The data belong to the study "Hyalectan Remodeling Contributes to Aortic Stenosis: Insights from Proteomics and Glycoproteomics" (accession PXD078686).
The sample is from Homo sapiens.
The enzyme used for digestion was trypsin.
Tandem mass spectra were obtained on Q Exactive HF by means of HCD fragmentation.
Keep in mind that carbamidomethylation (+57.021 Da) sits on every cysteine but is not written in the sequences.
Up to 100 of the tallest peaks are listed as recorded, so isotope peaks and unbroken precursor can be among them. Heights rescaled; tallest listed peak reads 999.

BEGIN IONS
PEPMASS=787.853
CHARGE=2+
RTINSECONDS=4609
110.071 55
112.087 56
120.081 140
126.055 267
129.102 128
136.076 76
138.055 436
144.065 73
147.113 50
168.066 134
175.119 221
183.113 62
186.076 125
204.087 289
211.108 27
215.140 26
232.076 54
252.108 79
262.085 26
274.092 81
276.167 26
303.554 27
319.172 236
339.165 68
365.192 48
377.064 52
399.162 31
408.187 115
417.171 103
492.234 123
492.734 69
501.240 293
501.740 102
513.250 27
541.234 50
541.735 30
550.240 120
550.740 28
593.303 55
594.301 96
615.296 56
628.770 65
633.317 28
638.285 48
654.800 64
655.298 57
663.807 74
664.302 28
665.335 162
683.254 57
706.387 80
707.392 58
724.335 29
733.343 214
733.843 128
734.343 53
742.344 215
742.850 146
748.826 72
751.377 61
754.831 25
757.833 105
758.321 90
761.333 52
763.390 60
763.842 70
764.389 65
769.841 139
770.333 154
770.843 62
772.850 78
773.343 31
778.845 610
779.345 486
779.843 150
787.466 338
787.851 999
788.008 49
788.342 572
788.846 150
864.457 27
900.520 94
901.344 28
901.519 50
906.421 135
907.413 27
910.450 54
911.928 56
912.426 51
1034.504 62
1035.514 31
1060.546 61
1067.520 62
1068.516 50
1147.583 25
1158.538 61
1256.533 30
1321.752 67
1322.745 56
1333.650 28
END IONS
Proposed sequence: ACNLDVILGFDGSR with a calcium ion in place of two protons (+37.947 Da); the site is not settled (good, 90%)
Source protein: Collagen alpha-3(VI) chain (COL6A3, P12111)
Peak identities:
R-NH3 immonium	112.087
F immonium	120.081
y1	175.119
b2	232.076
y3	319.172
y4-NH3	417.171
y10-NH3^2	550.240
y10-NH3^2 iso1	550.740
y11^2	615.296
y6	638.285
y12-NH3^2	663.807
y7	751.377
precursor-H2O^2	778.845
precursor-H2O^2 iso1	779.345
precursor-H2O^2 iso2	779.843
precursor^2	787.851
y8	864.457
b11	1256.533